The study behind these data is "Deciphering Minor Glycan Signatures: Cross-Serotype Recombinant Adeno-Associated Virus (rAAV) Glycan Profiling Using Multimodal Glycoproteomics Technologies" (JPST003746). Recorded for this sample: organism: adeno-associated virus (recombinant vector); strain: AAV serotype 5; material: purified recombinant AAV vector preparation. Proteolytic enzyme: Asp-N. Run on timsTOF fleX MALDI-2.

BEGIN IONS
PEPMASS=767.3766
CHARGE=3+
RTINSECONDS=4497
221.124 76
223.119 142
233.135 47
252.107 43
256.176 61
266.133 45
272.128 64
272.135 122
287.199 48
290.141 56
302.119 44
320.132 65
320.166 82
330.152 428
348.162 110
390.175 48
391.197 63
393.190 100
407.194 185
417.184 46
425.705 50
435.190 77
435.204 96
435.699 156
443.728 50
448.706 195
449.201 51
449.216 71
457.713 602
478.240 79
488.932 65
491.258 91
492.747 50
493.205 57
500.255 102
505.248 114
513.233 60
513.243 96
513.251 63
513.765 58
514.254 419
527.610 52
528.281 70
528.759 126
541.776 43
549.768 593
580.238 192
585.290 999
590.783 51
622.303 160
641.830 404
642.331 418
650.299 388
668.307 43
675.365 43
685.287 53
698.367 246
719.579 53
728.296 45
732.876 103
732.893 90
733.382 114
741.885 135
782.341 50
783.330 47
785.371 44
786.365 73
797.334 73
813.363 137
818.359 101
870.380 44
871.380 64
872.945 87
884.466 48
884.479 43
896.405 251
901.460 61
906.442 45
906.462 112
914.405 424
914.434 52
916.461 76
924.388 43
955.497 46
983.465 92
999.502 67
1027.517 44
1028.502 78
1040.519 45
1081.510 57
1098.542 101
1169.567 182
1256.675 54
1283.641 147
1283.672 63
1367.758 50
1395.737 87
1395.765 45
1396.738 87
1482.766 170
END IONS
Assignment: DSGPRHYTIAALLSPYSYSTT
Conf.: 99%
Formula: C103H154N26O34
Mass error: -1.8 ppm
Share of listed intensity explained: 58%
Fragment assignments:
407.194 → b7 2+
435.190 → internal SPYS
448.706 → b8-H2O 2+
449.201 → b8-NH3 2+
457.713 → b8 2+
505.248 → b9-H2O 2+
513.243 → b5
514.254 → b9 2+
549.768 → b10 2+
585.290 → b11 2+
622.303 → a6
641.830 → b12 2+
642.331 → b12 2+ isotope
650.299 → b6
698.367 → b13 2+
732.876 → b14-H2O 2+
733.382 → b14-NH3 2+
741.885 → b14 2+
785.371 → a7
813.363 → b7
818.359 → y7
896.405 → b8-H2O
906.462 → b17-H2O 2+
914.405 → b8
1040.519 → b19 2+
1081.510 → b10-NH3
1098.542 → b10
1169.567 → b11
1395.737 → b13
1396.738 → b13 isotope
1482.766 → b14